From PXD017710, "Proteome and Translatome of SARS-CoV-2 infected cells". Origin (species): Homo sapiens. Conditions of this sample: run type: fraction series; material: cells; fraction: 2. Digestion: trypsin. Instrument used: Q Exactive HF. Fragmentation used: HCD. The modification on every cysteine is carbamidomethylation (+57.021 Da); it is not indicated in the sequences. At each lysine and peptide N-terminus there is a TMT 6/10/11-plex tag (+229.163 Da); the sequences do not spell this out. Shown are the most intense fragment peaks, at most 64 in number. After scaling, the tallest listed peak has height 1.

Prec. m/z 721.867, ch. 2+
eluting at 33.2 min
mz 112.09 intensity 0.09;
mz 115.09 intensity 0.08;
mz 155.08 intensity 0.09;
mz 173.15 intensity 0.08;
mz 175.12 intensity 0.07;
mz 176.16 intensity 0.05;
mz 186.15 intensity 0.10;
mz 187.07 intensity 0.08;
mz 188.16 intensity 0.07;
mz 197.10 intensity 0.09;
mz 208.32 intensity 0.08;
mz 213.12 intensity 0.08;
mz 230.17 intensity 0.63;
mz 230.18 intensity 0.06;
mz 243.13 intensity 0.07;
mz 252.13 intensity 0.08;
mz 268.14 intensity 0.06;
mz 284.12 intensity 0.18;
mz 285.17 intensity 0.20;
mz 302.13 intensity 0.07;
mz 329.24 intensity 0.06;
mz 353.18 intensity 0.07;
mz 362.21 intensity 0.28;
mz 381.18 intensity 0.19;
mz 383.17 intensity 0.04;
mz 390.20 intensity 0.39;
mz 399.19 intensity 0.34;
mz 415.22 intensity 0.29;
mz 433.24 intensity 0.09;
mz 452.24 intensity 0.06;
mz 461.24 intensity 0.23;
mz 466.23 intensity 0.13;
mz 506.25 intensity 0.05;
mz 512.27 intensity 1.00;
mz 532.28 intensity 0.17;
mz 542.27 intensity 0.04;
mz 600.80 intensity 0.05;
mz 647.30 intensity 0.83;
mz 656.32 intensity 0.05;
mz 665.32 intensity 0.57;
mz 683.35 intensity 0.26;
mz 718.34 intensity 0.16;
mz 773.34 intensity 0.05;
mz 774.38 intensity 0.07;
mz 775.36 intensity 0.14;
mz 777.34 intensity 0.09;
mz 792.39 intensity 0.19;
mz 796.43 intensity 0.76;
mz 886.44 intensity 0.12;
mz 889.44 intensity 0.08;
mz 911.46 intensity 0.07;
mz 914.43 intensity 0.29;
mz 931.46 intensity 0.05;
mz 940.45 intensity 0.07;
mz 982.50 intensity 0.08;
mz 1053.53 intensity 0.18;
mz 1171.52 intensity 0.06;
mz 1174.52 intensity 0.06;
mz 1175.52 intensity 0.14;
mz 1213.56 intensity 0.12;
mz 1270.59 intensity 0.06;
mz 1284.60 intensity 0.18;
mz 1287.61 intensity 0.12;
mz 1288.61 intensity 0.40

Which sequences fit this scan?
1. CAADAGRPPGEL (99%)

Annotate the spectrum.
112.09 (imm(R-NH3)), 155.08 (int PG), 187.07 (int AD), 230.17 (cleaved tag), 243.13 (y2-H2O), 252.13 (int PPG), 284.12 (int PGE), 285.17 (int AGR), 362.21 (a1), 381.18 (int PPGE), 390.20 (b1), 415.22 (y4), 433.24 (a2), 461.24 (b2), 466.23 (b7^2), 506.25 (b8-NH3^2), 512.27 (y5), 532.28 (b3), 647.30 (b4), 656.32 (b11^2), 718.34 (b5), 775.36 (b6), 796.43 (y8), 911.46 (y9), 914.43 (b7-NH3), 931.46 (b7), 982.50 (y10), 1053.53 (y11)

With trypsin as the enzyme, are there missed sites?
The peptide contains none.

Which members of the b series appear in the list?
b1, b2, b3, b4, b5, b6, b7 and b11.

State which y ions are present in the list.
y4, y5, y8, y9, y10 and y11.